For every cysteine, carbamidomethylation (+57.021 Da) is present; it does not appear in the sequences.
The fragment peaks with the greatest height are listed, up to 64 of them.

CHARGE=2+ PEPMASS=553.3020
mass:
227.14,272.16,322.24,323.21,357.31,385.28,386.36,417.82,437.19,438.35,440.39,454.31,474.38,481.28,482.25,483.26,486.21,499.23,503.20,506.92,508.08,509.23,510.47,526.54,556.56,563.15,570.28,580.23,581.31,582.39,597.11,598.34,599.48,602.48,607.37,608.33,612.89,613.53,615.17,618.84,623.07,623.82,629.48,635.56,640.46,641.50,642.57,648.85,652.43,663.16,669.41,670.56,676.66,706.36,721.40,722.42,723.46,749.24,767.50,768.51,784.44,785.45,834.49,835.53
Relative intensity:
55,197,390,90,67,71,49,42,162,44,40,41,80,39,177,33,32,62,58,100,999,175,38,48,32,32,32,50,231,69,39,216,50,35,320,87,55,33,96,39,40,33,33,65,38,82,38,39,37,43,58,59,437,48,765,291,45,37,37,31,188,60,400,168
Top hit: TGLLNVADFR [99%]
Modifications: none
Theoretical neutral mass: 1104.5928 Da
Share of listed intensity explained: 72%
Bonds covered: 7 of 9
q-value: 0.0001
Annotation: 272.16 is b3, 322.24 is y2, 357.31 is a4, 385.28 is b4, 437.19 is y3, 438.35 is y3 isotope, 474.38 is y8++, 481.28 is b5-H2O, 482.25 is b5-NH3, 483.26 is b5-NH3 isotope, 499.23 is b5, 508.08 is y4, 509.23 is y4 isotope, 581.31 is b6-NH3, 582.39 is b6-NH3 isotope, 598.34 is b6, 599.48 is b6 isotope, 607.37 is y5, 608.33 is y5 isotope, 652.43 is b7-NH3, 669.41 is b7, 721.40 is y6, 722.42 is y6 isotope, 767.50 is b8-NH3, 784.44 is b8, 785.45 is b8 isotope, 834.49 is y7, 835.53 is y7 isotope

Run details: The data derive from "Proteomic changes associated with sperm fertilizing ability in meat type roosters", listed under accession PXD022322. The origin of the sample is Gallus gallus. Experimental condition: material: spermatozoa. The digesting enzyme was trypsin. Spectrometer: LTQ Orbitrap Velos. Low-resolution MS/MS; allow 0.5 m/z on fragment masses.